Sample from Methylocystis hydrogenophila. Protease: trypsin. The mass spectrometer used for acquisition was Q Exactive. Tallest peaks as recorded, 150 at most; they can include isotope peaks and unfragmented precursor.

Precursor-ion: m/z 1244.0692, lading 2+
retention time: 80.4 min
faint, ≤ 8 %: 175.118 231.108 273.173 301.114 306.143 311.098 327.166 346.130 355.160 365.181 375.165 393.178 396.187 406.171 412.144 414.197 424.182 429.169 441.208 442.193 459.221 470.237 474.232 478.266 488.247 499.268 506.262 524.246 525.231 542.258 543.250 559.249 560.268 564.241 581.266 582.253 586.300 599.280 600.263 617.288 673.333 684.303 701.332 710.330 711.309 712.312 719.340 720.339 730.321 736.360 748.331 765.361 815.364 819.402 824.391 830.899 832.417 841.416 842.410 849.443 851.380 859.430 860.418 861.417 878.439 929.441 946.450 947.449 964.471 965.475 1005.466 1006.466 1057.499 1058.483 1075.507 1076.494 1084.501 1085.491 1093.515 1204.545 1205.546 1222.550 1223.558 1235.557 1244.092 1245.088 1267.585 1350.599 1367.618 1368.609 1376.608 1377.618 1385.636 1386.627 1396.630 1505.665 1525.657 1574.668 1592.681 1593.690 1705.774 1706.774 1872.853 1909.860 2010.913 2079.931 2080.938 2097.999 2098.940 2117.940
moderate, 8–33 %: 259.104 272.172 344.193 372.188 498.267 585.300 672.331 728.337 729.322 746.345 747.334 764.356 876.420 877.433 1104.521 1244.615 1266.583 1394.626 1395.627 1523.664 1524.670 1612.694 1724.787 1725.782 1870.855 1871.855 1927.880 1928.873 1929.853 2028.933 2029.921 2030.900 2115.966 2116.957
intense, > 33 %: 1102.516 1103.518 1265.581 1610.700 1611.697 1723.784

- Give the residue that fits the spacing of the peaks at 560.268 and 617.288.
  Subtraction gives 57.020, which matches the residue mass of glycine (G) (57.021).

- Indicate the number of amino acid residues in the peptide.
  Its length is 23 residues.

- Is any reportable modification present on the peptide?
  Negative.

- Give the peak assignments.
  175.12: y1
231.11: a3
259.10: b3
272.17: y2
273.17: y2 isotope
306.14: internal TGF
344.19: a4
355.16: b4-NH3
372.19: b4
393.18: internal STGF
441.21: b5-H2O
442.19: b5-NH3
459.22: b5
498.27: y4
499.27: y4 isotope
542.26: b6-H2O
560.27: b6
585.30: y5
586.30: y5 isotope
599.28: b7-H2O
600.26: b7-NH3
617.29: b7
672.33: y6
673.33: y6 isotope
736.36: a8
746.35: b8-H2O
747.33: b8-NH3
748.33: b8-NH3 isotope
764.36: b8
765.36: b8 isotope
819.40: y7
859.43: b9-H2O
860.42: b9-NH3
861.42: b9-NH3 isotope
876.42: y8
947.45: b10-NH3
964.47: b10
965.48: b10 isotope
1005.47: y9
1006.47: y9 isotope
1058.48: y19 2+
1075.51: b11-H2O
1076.49: b11-NH3
1084.50: y10-H2O
1085.49: y10-NH3
1093.52: b11
1102.52: y10
1103.52: y10 isotope
1104.52: y10 2nd isotope
1204.55: b12-H2O
1205.55: b12-NH3
1222.55: b12
1223.56: b12 isotope
1235.56: prec-NH3 2+
1265.58: y11
1266.58: y11 isotope
1267.59: y11 2nd isotope
1367.62: b13-H2O
1368.61: b13-NH3
1376.61: y12-H2O
1377.62: y12-H2O isotope
1385.64: b13
1386.63: b13 isotope
1394.63: y12
1395.63: y12 isotope
1396.63: y12 2nd isotope
1505.67: y13-H2O
1523.66: y13
1524.67: y13 isotope
1592.68: y14-H2O
1593.69: y14-H2O isotope
1610.70: y14
1611.70: y14 isotope
1612.69: y14 2nd isotope
1705.77: y15-H2O
1706.77: y15-NH3
1723.78: y15
1724.79: y15 isotope
1725.78: y15 2nd isotope
1870.86: y16
1871.86: y16 isotope
1872.85: y16 2nd isotope
1909.86: y17-H2O
1927.88: y17
1928.87: y17 isotope
2010.91: y18-H2O
2028.93: y18
2029.92: y18 isotope
2098.94: y19-NH3
2115.97: y19
2116.96: y19 isotope

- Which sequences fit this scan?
  SGNLSTGFISEEYPEGFSSPEPR (prob. 99%)

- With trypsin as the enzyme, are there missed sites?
  Count: 0.